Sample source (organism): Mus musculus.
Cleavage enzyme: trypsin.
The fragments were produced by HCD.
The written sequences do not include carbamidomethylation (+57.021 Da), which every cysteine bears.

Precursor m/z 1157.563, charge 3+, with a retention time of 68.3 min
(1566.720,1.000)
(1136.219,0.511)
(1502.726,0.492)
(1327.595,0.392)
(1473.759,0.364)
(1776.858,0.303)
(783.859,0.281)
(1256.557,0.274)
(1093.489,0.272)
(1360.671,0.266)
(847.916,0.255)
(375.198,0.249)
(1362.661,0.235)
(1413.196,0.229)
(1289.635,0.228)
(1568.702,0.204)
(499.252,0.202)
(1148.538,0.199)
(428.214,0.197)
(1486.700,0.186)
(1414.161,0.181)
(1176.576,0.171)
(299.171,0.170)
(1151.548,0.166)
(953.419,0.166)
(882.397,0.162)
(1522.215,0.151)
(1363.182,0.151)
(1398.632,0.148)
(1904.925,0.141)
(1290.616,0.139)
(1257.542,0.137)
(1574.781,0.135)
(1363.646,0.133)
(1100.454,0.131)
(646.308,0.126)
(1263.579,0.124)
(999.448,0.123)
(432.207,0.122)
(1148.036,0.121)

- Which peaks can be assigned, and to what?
  375.198 [y3 +AER], 882.397 [y8], 953.419 [y9 +A], 1100.454 [y10 +M(+15.99)], 1256.557 [y12 +VG], 1327.595 [y13 +A], 1398.632 [y14 +A], 1566.720 [y16 +PA], 783.859 [y16^2], 847.916 [y17^2 +K], 999.448 [y20^2 +TSD], 1362.661 [y27^2], 1413.196 [y28^2 +T], 1486.700 [y29^2 +F], 1522.215 [y30^2 +A], 299.171 [b3 +ANL], 428.214 [b4 +E], 499.252 [b5 +A], 646.308 [b6 +F], 1289.635 [b12], 1360.671 [b13 +A], 1473.759 [b14 +I], 1574.781 [b15 +T], 1776.858 [b17 +SD], 1904.925 [b18 +K], 1093.489 [y11-CH4SO], 1502.726 [y16-CH4SO], 1151.548 [prec-H2O^3], 432.207 [internal TSDK]

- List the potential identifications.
  ANLEAFTADKDIAITSDKPAAAVGM(+15.99)AGSFTDAER - near certain, 99%

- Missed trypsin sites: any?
  The chain stayed uncut after K10, which makes 1.

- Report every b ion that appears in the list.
  b3, b4, b5, b6, b12, b13, b14, b15, b17 and b18.

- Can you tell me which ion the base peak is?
  The m/z 1566.720 peak is y16, meaning the last 16 residues (PAAAVGMAGSFTDAER), charge 1+.

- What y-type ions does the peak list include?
  y3, y8, y9, y10, y12, y13, y14, y16, y17, y20, y27, y28, y29 and y30.